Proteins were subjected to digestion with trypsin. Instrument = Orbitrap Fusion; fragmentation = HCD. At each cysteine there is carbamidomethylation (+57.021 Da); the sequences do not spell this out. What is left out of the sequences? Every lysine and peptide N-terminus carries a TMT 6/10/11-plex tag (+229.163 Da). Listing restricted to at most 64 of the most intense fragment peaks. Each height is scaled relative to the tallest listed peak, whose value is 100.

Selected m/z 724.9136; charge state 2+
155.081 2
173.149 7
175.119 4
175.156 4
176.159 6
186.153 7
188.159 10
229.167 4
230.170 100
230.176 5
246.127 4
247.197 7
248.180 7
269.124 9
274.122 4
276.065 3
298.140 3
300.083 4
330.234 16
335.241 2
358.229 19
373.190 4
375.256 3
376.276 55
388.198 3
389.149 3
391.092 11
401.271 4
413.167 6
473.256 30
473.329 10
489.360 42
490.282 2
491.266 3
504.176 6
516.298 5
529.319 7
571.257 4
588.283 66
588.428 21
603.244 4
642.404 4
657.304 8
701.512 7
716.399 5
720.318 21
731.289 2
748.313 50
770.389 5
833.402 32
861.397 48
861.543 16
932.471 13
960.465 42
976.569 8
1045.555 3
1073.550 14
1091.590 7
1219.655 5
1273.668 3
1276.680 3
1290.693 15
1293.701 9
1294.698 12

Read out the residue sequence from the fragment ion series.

The neutral mass calculated from the precursor m/z 724.9136 and charge 2+ is 1447.813 Da.

From the C-terminus, the y series, with water plus one proton (19.018) as its origin:
y1 376.276: +357.258 = K(+229.16)
y2 489.360: +113.084 = L/I
y3 588.428: +99.068 = V
y4 701.512: +113.084 = L/I
y5 861.543: +160.031 = C(+57.02)
y6 976.569: +115.026 = D
y7 1091.590: +115.021 = D
The whole peptide (MH+) lies 357.23 above the last y ion, matching Q with the terminal +229.16

b ladder, read from the N-terminal end, beginning with a proton (1.007):
b1 358.229: +357.222 = Q with the terminal +229.16
b2 473.256: +115.027 = D
b3 588.283: +115.027 = D
b4 748.313: +160.030 = C(+57.02)
b5 861.397: +113.084 = L/I
b6 960.465: +99.068 = V
b7 1073.550: +113.085 = L/I
What remains between the final b ion and the whole peptide (MH+, less water)? 357.26 = K(+229.16)

Peptide matched to the spectrum: QDDCLVLK, computed mass 1447.811 Da. The ladders do not distinguish L from I.

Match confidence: firm
Fragment matches: 230.17: intact tag | 246.13: CL-CO internal | 274.12: CL internal | 276.07: DC internal | 330.23: a1 | 358.23: b1 | 373.19: CLV internal | 376.28: y1 | 389.15: DCL internal | 391.09: DDC internal | 473.26: b2 | 489.36: y2 | 504.18: DDCL internal | 571.26: b3-NH3 | 588.28: b3 | 588.43: y3 | 701.51: y4 | 716.40: p-NH3²⁺ | 720.32: a4 | 731.29: b4-NH3 | 748.31: b4 | 833.40: a5 | 861.40: b5 | 861.54: y5 | 932.47: a6 | 960.47: b6 | 976.57: y6 | 1045.56: a7 | 1073.55: b7 | 1091.59: y7